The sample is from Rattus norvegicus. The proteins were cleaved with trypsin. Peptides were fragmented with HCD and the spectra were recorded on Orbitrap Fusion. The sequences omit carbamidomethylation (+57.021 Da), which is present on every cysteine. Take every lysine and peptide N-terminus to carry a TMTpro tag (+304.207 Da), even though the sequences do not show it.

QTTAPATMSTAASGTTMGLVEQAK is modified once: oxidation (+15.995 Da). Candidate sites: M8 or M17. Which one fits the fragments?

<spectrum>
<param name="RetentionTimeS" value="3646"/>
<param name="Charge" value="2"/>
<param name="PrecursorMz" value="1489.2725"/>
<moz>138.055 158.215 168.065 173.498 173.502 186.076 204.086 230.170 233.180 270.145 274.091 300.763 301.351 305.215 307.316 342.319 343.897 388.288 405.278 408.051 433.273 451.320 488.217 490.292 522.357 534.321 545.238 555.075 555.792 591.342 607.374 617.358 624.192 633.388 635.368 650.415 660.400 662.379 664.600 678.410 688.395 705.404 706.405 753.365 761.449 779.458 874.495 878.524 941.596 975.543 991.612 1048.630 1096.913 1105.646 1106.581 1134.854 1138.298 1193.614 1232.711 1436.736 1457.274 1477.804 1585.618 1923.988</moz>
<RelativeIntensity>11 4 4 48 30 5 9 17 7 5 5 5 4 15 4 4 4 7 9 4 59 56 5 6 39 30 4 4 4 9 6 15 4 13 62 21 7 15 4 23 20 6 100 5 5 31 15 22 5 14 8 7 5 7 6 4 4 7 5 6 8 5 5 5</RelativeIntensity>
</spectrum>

It is on M17, making the peptide QTTAPATMSTAASGTTM[Oxidation]GLVEQAK. A fit to b8 at 1106.581, b9 at 1193.614 and b12 at 1436.736 is obtained with M17 and not with M8.

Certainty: 0.99
Peak annotations:
int(TAP) 270.145
intact tag 305.215
a1 405.278
b1 433.273
y1 451.320
int(PATMS) 488.217
y2 522.357
b2 534.321
a3 607.374
b3-H2O 617.358
y3-NH3 633.388
b3 635.368
y3 650.415
a4 678.410
b4-H2O 688.395
b4 706.405
y4-H2O 761.449
y4 779.458
b6 874.495
y5 878.524
b7 975.543
y6 991.612
y7 1048.630
b8 1106.581
b9 1193.614
y9-CH4SO 1232.711
b12 1436.736
precursor-CH4SO++ 1457.274